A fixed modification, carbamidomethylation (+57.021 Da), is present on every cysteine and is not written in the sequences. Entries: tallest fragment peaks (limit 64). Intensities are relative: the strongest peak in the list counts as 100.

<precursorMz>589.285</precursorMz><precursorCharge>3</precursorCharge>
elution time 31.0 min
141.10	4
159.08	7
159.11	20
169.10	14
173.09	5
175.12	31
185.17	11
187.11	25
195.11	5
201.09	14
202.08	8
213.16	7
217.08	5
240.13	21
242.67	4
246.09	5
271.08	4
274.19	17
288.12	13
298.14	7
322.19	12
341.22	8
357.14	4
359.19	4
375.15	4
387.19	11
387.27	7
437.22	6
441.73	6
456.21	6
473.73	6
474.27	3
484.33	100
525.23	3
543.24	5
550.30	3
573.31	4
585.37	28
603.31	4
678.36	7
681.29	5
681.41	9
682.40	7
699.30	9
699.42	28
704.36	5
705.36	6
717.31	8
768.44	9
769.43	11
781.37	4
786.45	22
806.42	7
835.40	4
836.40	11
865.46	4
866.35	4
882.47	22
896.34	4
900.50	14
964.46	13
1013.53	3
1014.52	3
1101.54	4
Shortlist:
1) VSAESSSSMNSNTPLVR - confident, 99%
PTMs: none; Calculated monoisotopic mass: 1764.8312 Da; Matched intensity: 72%; Backbone bonds with an ion: 10 of 16; Protein: Fibroblast growth factor receptor 2 (FGFR2, P21802); Protein positions: 430-446; Taxon: Homo sapiens; Order not shown by the fragments: V1-S2, A3-E4, S5-M9
Fragment matches: 484.33 y4, 175.12 y1, 585.37 y5, 699.42 y6, 187.11 b2, 786.45 y7, 240.13 b3-H2O, 159.11 a2, 274.19 y2, 900.50 y8, 169.10 b2-H2O, 201.09 internal AE, 288.12 internal SAE, 387.19 b4, 185.17 internal LV-CO, 769.43 y7-NH3, 768.44 y7-H2O, 681.41 y6-H2O, 202.08 internal NS, 717.31 b8-H2O, 159.08 internal SA, 213.16 internal LV, 387.27 y3, 456.21 b5-H2O, 217.08 internal ES, 246.09 internal MN, 543.24 b6-H2O, 173.09 internal AE-CO, 359.19 a4, 781.37 y15-H2O 2+, 1101.54 y10-NH3, 866.35 b9, 242.67 y4 2+, 1014.52 y9-NH3

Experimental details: The specimen is from Homo sapiens. The method of fragmentation was HCD.